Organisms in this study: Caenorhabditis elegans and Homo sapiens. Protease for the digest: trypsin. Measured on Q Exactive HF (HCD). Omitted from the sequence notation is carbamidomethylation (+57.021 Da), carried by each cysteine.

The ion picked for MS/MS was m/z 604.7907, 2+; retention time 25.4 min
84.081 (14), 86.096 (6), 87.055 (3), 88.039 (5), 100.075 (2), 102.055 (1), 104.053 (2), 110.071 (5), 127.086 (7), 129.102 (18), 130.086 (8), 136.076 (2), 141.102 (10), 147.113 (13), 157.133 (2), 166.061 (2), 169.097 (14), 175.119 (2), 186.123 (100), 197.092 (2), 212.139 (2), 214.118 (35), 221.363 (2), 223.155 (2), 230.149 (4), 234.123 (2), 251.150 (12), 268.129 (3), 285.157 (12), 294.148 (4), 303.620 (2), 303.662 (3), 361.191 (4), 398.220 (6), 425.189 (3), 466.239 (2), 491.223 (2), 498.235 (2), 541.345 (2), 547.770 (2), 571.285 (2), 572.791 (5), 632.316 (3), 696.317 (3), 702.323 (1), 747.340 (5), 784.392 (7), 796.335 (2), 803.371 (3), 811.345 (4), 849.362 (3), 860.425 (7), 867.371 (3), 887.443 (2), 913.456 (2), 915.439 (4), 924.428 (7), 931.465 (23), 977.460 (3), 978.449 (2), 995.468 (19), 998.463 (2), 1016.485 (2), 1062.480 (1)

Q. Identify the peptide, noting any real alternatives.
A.
- NVALDRDMM[Oxidation]K	99%

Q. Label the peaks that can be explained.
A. 186.12 a2 | 214.12 b2 | 931.47 y8-CH4SO | 995.47 y8 | 129.10 y1-H2O | 84.08 K-NH3 immonium | 147.11 y1 | 285.16 b3 | 130.09 y1-NH3 | 924.43 y7 | 784.39 b7 | 860.43 y7-CH4SO | 86.10 L/I immonium | 747.34 y6-CH4SO | 88.04 D immonium | 572.79 precursor-CH4SO++ | 361.19 y3-CH4SO | 915.44 b8 | 230.15 y2-CH4SO | 811.35 y6 | 294.15 y2 | 696.32 y5 | 425.19 y3 | 632.32 y5-CH4SO | 977.46 y8-H2O | 268.13 b3-NH3 | 87.06 a1 | 197.09 b2-NH3 | 498.24 y8++ | 466.24 y8-CH4SO++ | 547.77 y9++ | 887.44 a8 | 104.05 M immonium | 1062.48 b9

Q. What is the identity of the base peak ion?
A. At m/z 186.123 the ion is a2, which denotes the first 2 residues (NV), charge 1+, minus CO.

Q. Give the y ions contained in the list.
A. y1, y2, y3, y5, y6, y7, y8 and y9.